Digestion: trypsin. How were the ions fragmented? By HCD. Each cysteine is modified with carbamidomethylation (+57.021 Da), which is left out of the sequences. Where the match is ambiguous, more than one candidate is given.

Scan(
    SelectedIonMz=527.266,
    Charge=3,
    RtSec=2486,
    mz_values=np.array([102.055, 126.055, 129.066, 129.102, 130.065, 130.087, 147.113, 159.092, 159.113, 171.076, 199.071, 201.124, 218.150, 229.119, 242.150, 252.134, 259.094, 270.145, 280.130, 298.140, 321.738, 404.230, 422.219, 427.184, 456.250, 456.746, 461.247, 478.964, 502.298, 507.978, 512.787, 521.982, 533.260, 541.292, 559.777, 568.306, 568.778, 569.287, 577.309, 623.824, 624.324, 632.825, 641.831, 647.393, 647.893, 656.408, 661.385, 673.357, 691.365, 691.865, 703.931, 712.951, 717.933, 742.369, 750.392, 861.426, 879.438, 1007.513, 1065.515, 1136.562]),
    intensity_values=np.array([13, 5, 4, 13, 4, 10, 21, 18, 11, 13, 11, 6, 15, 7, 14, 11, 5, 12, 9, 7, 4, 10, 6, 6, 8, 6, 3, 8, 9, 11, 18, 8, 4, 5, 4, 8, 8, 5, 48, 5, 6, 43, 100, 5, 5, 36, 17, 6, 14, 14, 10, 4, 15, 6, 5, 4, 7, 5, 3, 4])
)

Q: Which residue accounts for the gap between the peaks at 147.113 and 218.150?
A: That is a gap of 71.037, so it matches alanine (A) (residue mass 71.037).

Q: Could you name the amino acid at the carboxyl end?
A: Lysine, symbol K.

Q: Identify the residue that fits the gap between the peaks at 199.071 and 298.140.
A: The interval measures 99.069 and matches valine (V), residue mass 99.068.

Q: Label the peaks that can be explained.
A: 147.113 = y1 +K | 218.150 = y2 +A | 404.230 = y3 +W | 541.292 = y4 +H | 456.250 = y7 2+ +VRD | 512.787 = y8 2+ +I | 577.309 = y9 2+ +E | 641.831 = y10 2+ +E | 691.365 = y11 2+ +V | 461.247 = y11 3+ | 199.071 = b2 +(pyro)-QS | 298.140 = b3 +V | 427.184 = b4 +E | 129.102 = y1-H2O | 130.087 = y1-NH3 | 201.124 = y2-NH3 | 568.306 = y9-H2O 2+ | 632.825 = y10-H2O 2+ | 280.130 = b3-H2O | 171.076 = a2 | 270.145 = a3 | 229.119 = internal VE | 259.094 = internal EE | 102.055 = immonium E | 159.092 = immonium W | 691.865 = y11 2+ iso1

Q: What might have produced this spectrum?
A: (pyro)-QSVEEIVRDHWAK, 99%